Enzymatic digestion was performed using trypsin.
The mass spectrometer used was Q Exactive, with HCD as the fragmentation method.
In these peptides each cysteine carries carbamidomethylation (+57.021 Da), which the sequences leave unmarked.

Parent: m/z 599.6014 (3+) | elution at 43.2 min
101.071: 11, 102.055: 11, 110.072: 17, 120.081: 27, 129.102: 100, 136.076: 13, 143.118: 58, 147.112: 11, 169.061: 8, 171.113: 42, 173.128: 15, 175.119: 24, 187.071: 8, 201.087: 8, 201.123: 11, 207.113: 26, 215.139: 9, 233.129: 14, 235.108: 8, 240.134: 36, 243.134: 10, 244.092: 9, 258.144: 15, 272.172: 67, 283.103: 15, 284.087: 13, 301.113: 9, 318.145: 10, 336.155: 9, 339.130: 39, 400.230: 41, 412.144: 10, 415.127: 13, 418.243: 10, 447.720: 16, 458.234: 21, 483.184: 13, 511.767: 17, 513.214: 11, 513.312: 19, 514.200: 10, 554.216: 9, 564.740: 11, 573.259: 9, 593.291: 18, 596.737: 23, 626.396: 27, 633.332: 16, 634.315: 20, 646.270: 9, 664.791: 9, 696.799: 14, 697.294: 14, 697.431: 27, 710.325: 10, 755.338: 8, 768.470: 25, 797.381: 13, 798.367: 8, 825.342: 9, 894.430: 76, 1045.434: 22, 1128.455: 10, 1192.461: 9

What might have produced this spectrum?
1) VASFTVM[+15.9949]GYDHDGEPR (confidence 0.99)

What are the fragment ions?
| m/z | ion |
|---|---|
| 102.055 | imm. E |
| 110.072 | imm. H |
| 120.081 | imm. F |
| 136.076 | imm. Y |
| 143.118 | a(2) |
| 171.113 | b(2) |
| 175.119 | y(1) |
| 240.134 | b(3)-H2O |
| 258.144 | b(3) |
| 272.172 | y(2) |
| 318.145 | int(SFT-H2O) |
| 336.155 | int(SFT) |
| 458.234 | y(4) |
| 564.740 | y(10)-CH4SO^2 |
| 573.259 | y(5) |
| 596.737 | y(10)^2 |
| 646.270 | y(11)^2 |
| 664.791 | y(12)-CH4SO^2 |
| 696.799 | y(12)^2 |
| 710.325 | y(6) |
| 825.342 | y(7) |
| 1045.434 | y(9) |
| 1192.461 | y(10) |

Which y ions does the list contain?
y1, y2, y4, y5, y6, y7, y9, y10, y11 and y12.

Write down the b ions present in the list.
b2 and b3.

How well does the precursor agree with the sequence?
Taking 599.6018 as the calculated m/z, the error equals -0.7 ppm.

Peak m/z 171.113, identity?
mz=171.113; ion=b(2); description=the first 2 residues (VA), charge 1+